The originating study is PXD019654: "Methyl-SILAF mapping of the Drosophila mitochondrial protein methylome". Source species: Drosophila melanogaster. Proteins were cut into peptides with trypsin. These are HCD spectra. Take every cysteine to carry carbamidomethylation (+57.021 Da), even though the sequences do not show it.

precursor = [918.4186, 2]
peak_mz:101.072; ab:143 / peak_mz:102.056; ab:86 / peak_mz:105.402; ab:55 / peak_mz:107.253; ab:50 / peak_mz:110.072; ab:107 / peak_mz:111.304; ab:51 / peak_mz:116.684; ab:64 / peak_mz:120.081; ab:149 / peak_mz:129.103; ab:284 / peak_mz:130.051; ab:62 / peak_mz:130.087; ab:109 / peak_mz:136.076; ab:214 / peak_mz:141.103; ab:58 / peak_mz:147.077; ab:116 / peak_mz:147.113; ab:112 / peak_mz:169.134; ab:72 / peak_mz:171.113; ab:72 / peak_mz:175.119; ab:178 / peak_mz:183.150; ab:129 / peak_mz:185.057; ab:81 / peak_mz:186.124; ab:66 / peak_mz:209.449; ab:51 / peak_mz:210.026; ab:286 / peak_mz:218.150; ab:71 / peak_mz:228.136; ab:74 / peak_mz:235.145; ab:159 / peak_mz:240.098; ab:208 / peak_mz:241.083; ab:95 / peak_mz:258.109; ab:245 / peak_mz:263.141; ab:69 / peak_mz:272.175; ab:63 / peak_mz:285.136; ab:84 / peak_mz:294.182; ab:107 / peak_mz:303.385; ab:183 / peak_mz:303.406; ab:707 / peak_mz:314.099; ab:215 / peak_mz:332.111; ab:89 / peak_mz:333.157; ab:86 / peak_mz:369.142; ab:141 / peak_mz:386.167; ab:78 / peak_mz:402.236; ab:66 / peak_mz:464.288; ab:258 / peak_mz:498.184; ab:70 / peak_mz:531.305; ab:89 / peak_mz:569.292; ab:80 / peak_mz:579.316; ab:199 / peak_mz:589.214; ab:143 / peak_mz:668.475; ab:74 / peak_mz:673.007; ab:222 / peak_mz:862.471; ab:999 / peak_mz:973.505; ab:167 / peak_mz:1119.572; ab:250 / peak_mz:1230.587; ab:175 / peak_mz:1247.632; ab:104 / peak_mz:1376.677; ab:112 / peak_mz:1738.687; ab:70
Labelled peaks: 147.113 (y1 +K), 294.182 (y2 +F), 464.288 (y4 +GL), 579.316 (y5 +D), 862.471 (y8 +PSV), 1119.572 (y10 +EQ), 1247.632 (y11 +Q), 1376.677 (y12 +E), 332.111 (b3 +DSE), 589.214 (b5 +QE), 129.103 (y1-H2O), 130.087 (y1-NH3), 973.505 (y9-NH3), 185.057 (b2-H2O), 314.099 (b3-H2O), 386.167 (int. QEQ), 569.292 (int. PSVDGL), 101.072 (immonium Q), 102.056 (immonium E), 120.081 (immonium F)
Candidates:
1. DSEQEQEQPSVDGLFK [0.99]
Modified residues: none
Elemental formula: C77H118N20O32
Theoretical neutral mass: 1834.8221 Da
Precursor error: +0.3 ppm
Bonds covered: 9 of 15
Protein: GH05406p (mRpS30, Q9VXP3)
Protein positions: 120-135
Taxon: Drosophila melanogaster
Precursor neutral mass: 1834.823 Da